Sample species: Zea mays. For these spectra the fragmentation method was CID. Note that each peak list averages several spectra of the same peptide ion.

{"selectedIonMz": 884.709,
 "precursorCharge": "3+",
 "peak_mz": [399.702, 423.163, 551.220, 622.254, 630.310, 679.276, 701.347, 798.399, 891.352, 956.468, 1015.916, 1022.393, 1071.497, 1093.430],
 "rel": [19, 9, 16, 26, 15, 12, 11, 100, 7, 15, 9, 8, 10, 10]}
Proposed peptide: MYQGAAGPDMAGGMDQDASPAGGSGAGPK - 90%
Elemental formula: C107H166N32O41S3 | Calculated monoisotopic mass: 2651.1050 Da | Matched intensity: 100% | Backbone bonds with an ion: 12 of 28
Ion assignments:
ion	m/z
y10^2	399.70
b3	423.16
b5	551.22
b6	622.25
y8	630.31
b7	679.28
y9	701.35
y10	798.40
b9	891.35
y12	956.47
y23^2	1015.92
b10	1022.39
y13	1071.50
b11	1093.43